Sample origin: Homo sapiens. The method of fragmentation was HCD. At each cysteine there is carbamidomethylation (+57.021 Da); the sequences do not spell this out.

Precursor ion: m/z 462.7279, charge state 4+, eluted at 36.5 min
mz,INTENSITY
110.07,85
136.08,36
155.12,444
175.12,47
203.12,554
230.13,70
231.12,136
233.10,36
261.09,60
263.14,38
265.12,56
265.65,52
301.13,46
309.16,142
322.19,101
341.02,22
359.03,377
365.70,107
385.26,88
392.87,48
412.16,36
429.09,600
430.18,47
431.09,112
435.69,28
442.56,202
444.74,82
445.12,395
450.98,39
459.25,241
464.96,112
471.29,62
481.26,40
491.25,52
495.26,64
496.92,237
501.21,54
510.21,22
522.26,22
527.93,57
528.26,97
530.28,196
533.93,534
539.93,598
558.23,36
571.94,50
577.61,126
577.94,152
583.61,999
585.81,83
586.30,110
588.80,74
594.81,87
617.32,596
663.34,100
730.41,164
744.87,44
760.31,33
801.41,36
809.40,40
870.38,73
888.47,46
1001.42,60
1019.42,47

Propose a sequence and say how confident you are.
VMEYHQATGTLSAHFR
Confidence in the match: secure, 99%

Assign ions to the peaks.
- 110.07: immonium H
- 136.08: immonium Y
- 175.12: y1+
- 203.12: a2+
- 230.13: y3++
- 231.12: b2+
- 233.10: int(ME-CO)
- 261.09: int(ME)
- 265.65: y4++
- 301.13: int(YH)
- 309.16: y5++
- 322.19: y2+
- 365.70: y6++
- 412.16: int(EYH-H2O)
- 430.18: int(EYH)
- 442.56: y12+++
- 459.25: y3+
- 495.26: y9++
- 496.92: y13+++
- 530.28: y4+
- 539.93: y14+++
- 558.23: int(EYHQ)
- 583.61: y15+++
- 585.81: y11-H2O++
- 586.30: y11-NH3++
- 594.81: y11++
- 617.32: y5+
- 663.34: y12++
- 730.41: y6+
- 744.87: y13++
- 809.40: y14++
- 888.47: y8+